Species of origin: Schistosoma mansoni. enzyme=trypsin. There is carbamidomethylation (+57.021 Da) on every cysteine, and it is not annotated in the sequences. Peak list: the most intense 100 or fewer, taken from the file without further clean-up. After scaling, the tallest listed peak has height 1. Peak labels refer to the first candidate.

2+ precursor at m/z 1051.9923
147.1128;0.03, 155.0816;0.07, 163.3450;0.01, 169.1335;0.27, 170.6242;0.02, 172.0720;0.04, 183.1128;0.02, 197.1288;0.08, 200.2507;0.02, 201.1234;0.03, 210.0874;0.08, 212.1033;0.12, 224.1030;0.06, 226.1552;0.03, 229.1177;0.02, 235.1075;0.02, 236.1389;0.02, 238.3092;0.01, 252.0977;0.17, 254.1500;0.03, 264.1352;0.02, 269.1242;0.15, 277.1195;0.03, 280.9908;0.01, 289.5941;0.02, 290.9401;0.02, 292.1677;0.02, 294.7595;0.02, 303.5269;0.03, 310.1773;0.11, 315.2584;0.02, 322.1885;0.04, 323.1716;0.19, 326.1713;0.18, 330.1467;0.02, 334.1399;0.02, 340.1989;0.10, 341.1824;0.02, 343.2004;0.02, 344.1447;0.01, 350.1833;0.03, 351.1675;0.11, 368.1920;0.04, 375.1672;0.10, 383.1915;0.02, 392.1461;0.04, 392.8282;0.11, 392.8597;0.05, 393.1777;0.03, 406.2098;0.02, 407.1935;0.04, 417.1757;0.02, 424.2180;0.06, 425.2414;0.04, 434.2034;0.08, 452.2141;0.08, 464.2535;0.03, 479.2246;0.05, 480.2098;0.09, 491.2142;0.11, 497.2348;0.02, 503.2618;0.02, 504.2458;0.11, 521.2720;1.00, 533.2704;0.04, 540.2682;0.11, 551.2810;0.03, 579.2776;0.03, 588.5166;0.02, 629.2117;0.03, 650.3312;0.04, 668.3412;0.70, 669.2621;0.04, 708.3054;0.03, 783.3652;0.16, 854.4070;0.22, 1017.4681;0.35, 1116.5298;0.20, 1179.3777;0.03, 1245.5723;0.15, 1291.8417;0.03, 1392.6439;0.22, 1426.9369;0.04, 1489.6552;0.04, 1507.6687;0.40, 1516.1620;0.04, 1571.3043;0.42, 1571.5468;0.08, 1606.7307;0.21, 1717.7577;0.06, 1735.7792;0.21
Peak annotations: y1 +K at 147.1128; y2 +Y at 310.1773; y3 +N at 424.2180; y4 +P at 521.2720; y5 +F at 668.3412; y6 +D at 783.3652; y7 +A at 854.4070; y8 +Y at 1017.4681; y9 +V at 1116.5298; y10 +E at 1245.5723; y11 +F at 1392.6439; y12 +D at 1507.6687; y13 +V at 1606.7307; y14 +E at 1735.7792; b2 +NG at 172.0720; b3 +P at 269.1242; b4 +V at 368.1920; b5 +E at 497.2348; y2-H2O at 292.1677; y3-H2O at 406.2098; y3-NH3 at 407.1935; y4-H2O at 503.2618; y4-NH3 at 504.2458; y12-H2O at 1489.6552; y14-H2O at 1717.7577; b3-NH3 at 252.0977; b4-H2O at 350.1833; b4-NH3 at 351.1675; b5-H2O at 479.2246; b5-NH3 at 480.2098; b6-NH3 at 579.2776; a4 at 340.1989; internal-GP at 155.0816; internal-PV-CO at 169.1335; internal-PV at 197.1288; internal-VE-CO at 201.1234; internal-PN at 212.1033; internal-VE at 229.1177; internal-YA at 235.1075; internal-GPV at 254.1500; internal-FE at 277.1195; internal-PVE at 326.1713; internal-ADF at 334.1399; internal-EVD at 344.1447; internal-PNY at 375.1672; internal-GPVE at 383.1915; internal-DFE at 392.1461; internal-PVEV at 425.2414; internal-EVDF at 491.2142; internal-PVEVD at 540.2682
Candidate peptides:
#1 NGPVEVDFEVYADFPNYK (confidence 0.99)
Modifications: none | Precursor error: +3.2 ppm | Taxon: Schistosoma mansoni | Measured neutral mass: 2101.970 Da | Order taken from the database: N1-G2